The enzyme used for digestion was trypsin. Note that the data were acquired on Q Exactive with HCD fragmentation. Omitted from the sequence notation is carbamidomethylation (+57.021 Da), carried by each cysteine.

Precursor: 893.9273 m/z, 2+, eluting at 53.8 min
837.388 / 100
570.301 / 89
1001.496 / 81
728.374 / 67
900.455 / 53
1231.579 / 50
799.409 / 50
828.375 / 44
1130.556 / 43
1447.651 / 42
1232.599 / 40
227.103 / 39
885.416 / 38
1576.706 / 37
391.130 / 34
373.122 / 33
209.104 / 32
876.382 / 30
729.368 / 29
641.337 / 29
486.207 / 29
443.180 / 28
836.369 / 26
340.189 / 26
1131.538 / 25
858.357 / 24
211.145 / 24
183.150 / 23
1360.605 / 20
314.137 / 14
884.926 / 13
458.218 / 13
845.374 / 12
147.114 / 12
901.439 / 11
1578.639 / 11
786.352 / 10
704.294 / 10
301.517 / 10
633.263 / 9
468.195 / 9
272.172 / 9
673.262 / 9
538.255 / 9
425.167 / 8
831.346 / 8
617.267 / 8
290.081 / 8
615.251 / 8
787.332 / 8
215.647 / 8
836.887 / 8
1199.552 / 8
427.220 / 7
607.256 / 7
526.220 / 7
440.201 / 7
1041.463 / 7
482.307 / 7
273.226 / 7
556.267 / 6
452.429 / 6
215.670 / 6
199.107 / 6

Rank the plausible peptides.
IPESETETTASAPNSPR [very strong, 99%]

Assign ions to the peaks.
837.388: y16^2; 570.301: y5; 1001.496: y10; 728.374: y7; 900.455: y9; 1231.579: y12; 799.409: y8; 828.375: y16-H2O^2; 1130.556: y11; 1447.651: y14; 227.103: PE internal; 885.416: precursor-NH3^2; 1576.706: y15; 641.337: y6; 443.180: PESE internal; 340.189: b3; 211.145: b2; 183.150: a2; 314.137: PES internal; 884.926: precursor-H2O^2; 786.352: b7; 272.172: y2; 538.255: b5-H2O; 1199.552: b12-H2O; 427.220: b4; 1041.463: b10-H2O; 556.267: b5; 199.107: PE-CO internal